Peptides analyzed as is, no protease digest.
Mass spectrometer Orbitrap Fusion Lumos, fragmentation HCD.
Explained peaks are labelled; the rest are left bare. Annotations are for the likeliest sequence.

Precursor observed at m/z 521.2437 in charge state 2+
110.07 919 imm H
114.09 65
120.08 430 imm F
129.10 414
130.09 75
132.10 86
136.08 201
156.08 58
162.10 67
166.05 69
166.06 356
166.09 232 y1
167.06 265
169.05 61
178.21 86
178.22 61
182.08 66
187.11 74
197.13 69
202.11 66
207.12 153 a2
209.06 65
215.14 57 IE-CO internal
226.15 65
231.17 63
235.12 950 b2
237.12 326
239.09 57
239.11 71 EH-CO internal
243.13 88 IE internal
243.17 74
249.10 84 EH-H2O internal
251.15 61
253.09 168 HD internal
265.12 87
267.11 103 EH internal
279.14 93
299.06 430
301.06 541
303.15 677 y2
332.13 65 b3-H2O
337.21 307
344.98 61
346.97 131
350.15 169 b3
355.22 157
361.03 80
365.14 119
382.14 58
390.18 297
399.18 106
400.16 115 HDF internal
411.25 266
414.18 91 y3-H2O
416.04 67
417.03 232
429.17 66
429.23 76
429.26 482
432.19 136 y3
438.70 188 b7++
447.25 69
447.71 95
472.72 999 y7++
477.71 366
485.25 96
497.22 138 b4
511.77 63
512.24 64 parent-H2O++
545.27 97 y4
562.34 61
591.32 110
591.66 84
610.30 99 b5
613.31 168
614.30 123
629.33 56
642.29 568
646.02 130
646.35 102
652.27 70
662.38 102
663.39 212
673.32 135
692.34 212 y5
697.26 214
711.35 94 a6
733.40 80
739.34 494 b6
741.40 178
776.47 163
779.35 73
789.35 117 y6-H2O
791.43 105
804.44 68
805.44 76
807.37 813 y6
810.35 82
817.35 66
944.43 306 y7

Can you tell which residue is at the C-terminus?
Phenylalanine (F)

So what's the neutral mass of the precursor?
1040.473 Da, obtained as 2 × (m/z − 1.00728).

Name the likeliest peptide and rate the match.
PHDFIEHF
Estimated confidence: very high, 99%

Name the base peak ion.
Identity of m/z 472.72: y7++ - the last 7 residues (HDFIEHF), charge 2+.

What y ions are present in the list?
y1, y2, y3, y4, y5, y6 and y7.

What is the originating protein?
G1/S-specific cyclin-D1 (CCND1, P24385), residues 157 to 164.